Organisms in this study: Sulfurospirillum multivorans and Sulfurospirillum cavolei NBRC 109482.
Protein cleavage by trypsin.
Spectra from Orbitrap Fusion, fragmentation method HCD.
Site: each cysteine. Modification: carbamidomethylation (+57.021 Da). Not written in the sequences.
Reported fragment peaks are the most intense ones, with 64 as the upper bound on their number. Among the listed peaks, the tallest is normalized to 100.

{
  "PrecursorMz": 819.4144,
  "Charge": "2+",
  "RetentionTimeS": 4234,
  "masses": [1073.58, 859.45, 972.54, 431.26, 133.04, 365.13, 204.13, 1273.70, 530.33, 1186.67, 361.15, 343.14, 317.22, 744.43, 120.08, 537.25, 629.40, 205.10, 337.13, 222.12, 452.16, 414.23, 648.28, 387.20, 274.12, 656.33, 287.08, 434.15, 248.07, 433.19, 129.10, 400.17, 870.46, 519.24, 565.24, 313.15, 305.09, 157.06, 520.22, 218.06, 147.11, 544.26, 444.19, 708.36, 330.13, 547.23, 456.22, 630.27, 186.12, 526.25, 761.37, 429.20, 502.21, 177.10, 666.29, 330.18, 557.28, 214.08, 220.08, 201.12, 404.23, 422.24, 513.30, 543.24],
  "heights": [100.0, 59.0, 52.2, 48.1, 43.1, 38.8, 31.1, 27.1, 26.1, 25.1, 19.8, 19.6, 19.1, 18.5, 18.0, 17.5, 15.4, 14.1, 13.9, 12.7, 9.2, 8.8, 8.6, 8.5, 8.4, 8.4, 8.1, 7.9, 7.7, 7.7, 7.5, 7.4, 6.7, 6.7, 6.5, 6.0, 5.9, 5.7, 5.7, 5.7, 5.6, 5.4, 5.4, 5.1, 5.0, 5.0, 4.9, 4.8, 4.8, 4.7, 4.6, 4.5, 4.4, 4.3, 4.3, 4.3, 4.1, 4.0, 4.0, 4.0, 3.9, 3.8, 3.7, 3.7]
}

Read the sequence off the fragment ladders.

The precursor appears at m/z 819.4144 with charge 2+; its neutral mass is 1636.814 Da.

The y series is read from the C-terminus and starts from water plus a proton (19.018):
y1 147.11: +128.09 = K
y2 204.13: +57.02 = G
y3 317.22: +113.09 = L/I
y4 431.26: +114.04 = N
y5 530.33: +99.07 = V
y6 629.40: +99.07 = V
y7 744.43: +115.03 = D
y8 859.45: +115.02 = D
y9 972.54: +113.09 = L/I
y10 1073.58: +101.04 = T
y11 1186.67: +113.09 = L/I
y12 1273.70: +87.03 = S
The whole peptide (MH+) lies 364.12 above the last y ion, matching a gap, not read here

The b series is read from the N-terminus and starts from a proton (1.007):
b2 205.10: +204.09 = possibly F + G
b3 365.13: +160.03 = C(+57.02)
b4 452.16: +87.03 = S
b5 565.24: +113.08 = L/I
b6 666.29: +101.05 = T

So far the sequence reads [204.09]CSLTLDDVVNLGK, with masses in place of the unread parts. L stands for leucine or isoleucine, which have the same mass.

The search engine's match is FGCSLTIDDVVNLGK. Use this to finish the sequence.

- FG: calculated 204.090, observed 204.09
Whole peptide: calculated 1636.813 Da, measured 1636.814.

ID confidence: 99%
Ion assignments: 120.08: imm(F); 129.10: y1-H2O; 133.04: imm(C(cam)); 147.11: y1; 177.10: a2; 186.12: y2-H2O; 201.12: internal-SL; 204.13: y2; 205.10: b2; 218.06: internal-GC; 220.08: internal-CS-CO; 248.07: internal-CS; 287.08: internal-GCS-H2O; 305.09: internal-GCS; 317.22: y3; 330.13: internal-DDV; 337.13: a3; 343.14: internal-CSL-H2O; 361.15: internal-CSL; 365.13: b3; 414.23: y4-NH3; 429.20: internal-DDVV; 431.26: y4; 434.15: b4-H2O; 452.16: b4; 513.30: y5-NH3; 530.33: y5; 537.25: a5; 547.23: b5-H2O; 565.24: b5; 629.40: y6; 648.28: b6-H2O; 666.29: b6; 708.36: y13-H2O 2+; 744.43: y7; 761.37: b7-H2O; 859.45: y8; 972.54: y9; 1073.58: y10; 1186.67: y11; 1273.70: y12